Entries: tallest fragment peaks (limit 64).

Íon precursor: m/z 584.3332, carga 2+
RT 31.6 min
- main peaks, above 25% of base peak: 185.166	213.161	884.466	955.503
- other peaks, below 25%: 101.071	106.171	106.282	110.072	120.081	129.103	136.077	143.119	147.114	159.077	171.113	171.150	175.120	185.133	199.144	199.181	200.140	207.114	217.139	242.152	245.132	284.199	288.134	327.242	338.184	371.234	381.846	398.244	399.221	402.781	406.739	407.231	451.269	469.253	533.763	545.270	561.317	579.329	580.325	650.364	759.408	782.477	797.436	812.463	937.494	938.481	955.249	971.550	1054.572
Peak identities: [(175.120, "y1"), (338.184, "y2"), (451.269, "y3"), (579.329, "y4"), (650.364, "y5"), (797.436, "y6"), (399.221, "y6^2"), (884.466, "y7"), (955.503, "y8"), (1054.572, "y9"), (213.161, "b2"), (284.199, "b3"), (371.234, "b4"), (561.317, "y4-18"), (937.494, "y8-18"), (938.481, "y8-17"), (469.253, "y8-18^2"), (812.463, "b8-18"), (185.166, "a2"), (143.119, "internal VA-28"), (159.077, "internal AS"), (171.113, "internal VA"), (242.152, "internal QL"), (101.071, "imm. Q"), (120.081, "imm. F"), (136.077, "imm. Y")]
Candidate sequences:
1. IVASFAQLYR (99%)
Modified residues: none; Molecular formula: C55H86N14O14; Calculated mass: 1166.6448 Da; Bond coverage: 9 of 9; Protein match: Uncharacterized protein YPO0396 (SAMN02745219_02383, A0A1M6INZ1); Neutral mass: 1166.652 Da; Specificity: one end was not made by the enzyme; Residues the ladder does not order: none

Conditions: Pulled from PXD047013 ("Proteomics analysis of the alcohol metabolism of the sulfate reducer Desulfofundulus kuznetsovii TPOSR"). The sample was sourced from Desulfofundulus sp. TPOSR. The digestion used trypsin. Mass spectrometer Orbitrap Exploris 480, fragmentation HCD.